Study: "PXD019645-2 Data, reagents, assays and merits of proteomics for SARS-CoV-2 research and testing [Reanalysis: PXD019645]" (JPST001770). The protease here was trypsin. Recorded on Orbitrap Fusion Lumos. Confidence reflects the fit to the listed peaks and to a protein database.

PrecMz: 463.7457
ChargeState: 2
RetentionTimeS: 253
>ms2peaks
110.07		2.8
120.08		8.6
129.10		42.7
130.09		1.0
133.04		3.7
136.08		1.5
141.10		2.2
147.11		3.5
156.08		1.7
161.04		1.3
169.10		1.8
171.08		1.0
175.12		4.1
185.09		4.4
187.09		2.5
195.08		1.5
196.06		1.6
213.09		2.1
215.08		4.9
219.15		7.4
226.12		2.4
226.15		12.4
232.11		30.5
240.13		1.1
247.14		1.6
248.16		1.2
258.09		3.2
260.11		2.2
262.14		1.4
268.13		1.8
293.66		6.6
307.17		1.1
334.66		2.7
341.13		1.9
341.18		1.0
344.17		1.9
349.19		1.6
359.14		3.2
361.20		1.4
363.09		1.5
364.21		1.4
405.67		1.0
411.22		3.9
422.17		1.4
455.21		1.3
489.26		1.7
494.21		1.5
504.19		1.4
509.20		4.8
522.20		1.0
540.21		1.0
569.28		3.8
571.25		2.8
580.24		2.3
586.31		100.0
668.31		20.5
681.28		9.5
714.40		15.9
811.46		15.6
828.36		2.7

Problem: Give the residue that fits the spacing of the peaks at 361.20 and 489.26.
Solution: The distance between the peaks is 128.06, which fits the residue mass of glutamine (Q), 128.06.

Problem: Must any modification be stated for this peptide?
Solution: Nope.

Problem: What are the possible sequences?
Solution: DPKPQWR
Est. probability: 99%

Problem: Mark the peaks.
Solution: y1 (175.12); y2 (361.20); y3 (489.26); y4 (586.31); y4 2+ (293.66); y5 (714.40); y6 (811.46); b2 (213.09); b3 (341.18); y2-NH3 (344.17); y4-NH3 (569.28); y5-NH3 2+ (349.19); b2-H2O (195.08); a2 (185.09); int(PQ) (226.12); int(PK) (226.15)